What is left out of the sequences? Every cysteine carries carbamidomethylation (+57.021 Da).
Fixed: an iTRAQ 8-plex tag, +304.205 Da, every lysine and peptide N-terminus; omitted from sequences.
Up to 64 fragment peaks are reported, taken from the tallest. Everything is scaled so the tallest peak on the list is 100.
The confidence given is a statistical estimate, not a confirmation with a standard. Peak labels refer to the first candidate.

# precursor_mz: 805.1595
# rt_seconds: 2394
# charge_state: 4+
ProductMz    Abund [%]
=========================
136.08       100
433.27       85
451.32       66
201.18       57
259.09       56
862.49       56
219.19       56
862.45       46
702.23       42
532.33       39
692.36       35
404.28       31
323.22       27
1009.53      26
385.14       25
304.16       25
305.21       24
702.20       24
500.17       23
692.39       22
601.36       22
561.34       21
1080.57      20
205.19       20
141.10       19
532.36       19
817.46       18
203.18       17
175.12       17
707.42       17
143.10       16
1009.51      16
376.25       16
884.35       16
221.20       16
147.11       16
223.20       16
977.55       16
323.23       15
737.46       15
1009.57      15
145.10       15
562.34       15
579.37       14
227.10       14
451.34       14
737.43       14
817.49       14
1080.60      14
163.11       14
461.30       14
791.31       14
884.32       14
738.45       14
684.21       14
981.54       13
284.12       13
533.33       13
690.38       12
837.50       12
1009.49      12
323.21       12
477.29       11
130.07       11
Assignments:
y1 +K: 451.32
y2 +Q: 579.37
y6: 977.55
b1 +Q: 433.27
b2 +V: 532.33
b6: 1009.53
b7 +A: 1080.57
a6: 981.54
intact tag: 305.21
Rank 1: QVCLGFAPNGDDSDVTIFGNVQQK, 90%
Theoretical neutral mass: 3216.6335 Da; Share of listed intensity explained: 20%

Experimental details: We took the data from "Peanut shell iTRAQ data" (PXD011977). Sample origin: Arachis hypogaea. The sample: run type: fraction series; material: shell; extract: high-pH reversed-phase peptide fraction; itraq channels: mixed treatment conditions. enzyme=trypsin. Measured on TripleTOF 5600.